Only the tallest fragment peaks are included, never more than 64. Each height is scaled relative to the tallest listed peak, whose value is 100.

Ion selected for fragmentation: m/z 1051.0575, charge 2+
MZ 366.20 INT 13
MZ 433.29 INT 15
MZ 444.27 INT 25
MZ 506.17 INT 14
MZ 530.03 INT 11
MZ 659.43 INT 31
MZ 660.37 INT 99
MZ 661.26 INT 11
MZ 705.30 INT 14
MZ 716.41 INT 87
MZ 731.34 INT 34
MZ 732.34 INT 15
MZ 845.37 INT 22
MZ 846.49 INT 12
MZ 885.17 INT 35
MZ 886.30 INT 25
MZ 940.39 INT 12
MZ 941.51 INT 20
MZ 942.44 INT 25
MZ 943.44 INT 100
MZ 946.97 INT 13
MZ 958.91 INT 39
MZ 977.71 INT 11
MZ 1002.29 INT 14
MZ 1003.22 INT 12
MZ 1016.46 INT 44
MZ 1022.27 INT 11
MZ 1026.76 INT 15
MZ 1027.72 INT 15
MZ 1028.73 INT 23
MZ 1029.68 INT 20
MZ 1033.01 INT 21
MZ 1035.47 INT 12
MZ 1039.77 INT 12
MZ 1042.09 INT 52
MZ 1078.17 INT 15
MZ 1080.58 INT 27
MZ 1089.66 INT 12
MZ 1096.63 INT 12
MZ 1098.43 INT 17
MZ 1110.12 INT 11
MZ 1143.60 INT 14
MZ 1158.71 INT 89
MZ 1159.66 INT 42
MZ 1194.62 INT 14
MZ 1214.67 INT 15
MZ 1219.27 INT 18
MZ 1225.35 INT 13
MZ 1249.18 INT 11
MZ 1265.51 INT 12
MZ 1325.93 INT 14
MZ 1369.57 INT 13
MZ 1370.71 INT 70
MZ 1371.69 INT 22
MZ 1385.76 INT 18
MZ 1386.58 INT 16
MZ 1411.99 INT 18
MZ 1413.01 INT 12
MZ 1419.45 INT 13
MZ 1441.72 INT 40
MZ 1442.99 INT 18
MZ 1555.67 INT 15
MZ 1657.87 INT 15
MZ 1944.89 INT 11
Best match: [TMT6plex]-VDTN[Deamidated]APDLSLEGPEGK[TMT6plex]
Confidence: 98%
Modified residues: a TMT 6/10/11-plex tag on the N-terminus, deamidation on N4 and a TMT 6/10/11-plex tag on K16; Formula: C85[13C]8H151N19[15N]2O33; Calculated mass: 2100.0992 Da; Precursor mass error: +0.6 ppm; Matched intensity: 55%; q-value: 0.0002; Neutral mass: 2100.100 Da
Explained peaks:
433.29	y(2)
659.43	y(4)
716.41	y(5)
845.37	y(6)
1158.71	y(9)
1370.71	y(11)
1441.72	y(12)
1657.87	y(14)
444.27	b(2)
660.37	b(4)
731.34	b(5)
943.44	b(7)
1143.60	b(9)
1385.76	b(11)
941.51	y(7)-NH3
1042.09	precursor-H2O^2
661.26	b(4)+i
732.34	b(5)+i
846.49	y(6)+i
1159.66	y(9)+i
1371.69	y(11)+i
1386.58	b(11)+i

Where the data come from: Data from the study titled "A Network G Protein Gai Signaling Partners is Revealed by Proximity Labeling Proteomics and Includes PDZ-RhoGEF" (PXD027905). Organism: Homo sapiens. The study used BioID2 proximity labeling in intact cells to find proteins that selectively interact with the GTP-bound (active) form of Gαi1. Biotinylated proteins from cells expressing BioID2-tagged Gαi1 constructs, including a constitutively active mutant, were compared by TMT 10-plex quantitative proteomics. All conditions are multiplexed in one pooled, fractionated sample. Enzyme used for proteolysis: trypsin. The peptide ions were fragmented by CID; the mass spectrometer was Orbitrap Fusion. Fragment tolerance: 0.5 m/z.